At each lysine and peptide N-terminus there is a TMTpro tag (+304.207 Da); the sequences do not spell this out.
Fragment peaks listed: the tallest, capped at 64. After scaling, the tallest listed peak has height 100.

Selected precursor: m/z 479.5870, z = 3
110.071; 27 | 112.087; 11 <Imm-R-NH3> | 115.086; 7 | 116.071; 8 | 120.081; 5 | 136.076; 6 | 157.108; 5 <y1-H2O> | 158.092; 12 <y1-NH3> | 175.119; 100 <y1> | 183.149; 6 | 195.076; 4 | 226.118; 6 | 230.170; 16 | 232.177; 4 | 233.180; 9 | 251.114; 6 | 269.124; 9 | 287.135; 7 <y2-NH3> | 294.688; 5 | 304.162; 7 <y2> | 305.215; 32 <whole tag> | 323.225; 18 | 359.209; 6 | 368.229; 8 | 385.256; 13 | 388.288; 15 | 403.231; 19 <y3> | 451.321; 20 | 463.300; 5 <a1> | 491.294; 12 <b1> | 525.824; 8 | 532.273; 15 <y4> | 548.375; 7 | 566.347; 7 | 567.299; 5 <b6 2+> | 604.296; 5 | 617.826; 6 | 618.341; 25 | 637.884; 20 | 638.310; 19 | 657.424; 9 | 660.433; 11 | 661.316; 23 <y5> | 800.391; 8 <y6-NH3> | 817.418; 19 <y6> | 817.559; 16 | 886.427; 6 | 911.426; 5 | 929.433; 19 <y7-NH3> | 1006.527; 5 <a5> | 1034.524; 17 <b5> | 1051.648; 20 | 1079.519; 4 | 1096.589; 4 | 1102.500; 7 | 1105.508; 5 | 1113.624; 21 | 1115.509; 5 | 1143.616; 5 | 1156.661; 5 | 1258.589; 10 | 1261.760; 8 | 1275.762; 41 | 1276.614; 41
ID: WEREEVER
Estimated confidence: 99%
Modifications: only the fixed ones
Calculated mass: 1435.7380 Da
Error: +0.8 ppm
Share of listed intensity explained: 38%
Bonds covered: 7 of 7
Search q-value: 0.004
From protein: Ensconsin (Map7, O88735)
Protein positions: 539-546
Neutral mass: 1435.739 Da
Order taken from the database: none

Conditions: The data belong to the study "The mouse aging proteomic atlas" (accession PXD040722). The sample comes from Mus musculus. Proteomic atlas of aging across eight mouse tissues (aorta, brain, heart, kidney, liver, lung, gastrocnemius muscle, abdominal skin) from male mice aged 6, 15, 24 and 30 months, with 4 biological replicates per age. Whole-tissue lysates and, for five tissues, a low-soluble protein-enriched fraction were analysed with TMT16plex labelling, so each multiplexed run combines all ages. Recorded for this sample: strain: C57BL/6J; genotype: wild type; mixed in run: ages 6, 15, 24 and 30 months. Protease: trypsin. Analysis was carried out on Orbitrap Fusion Lumos.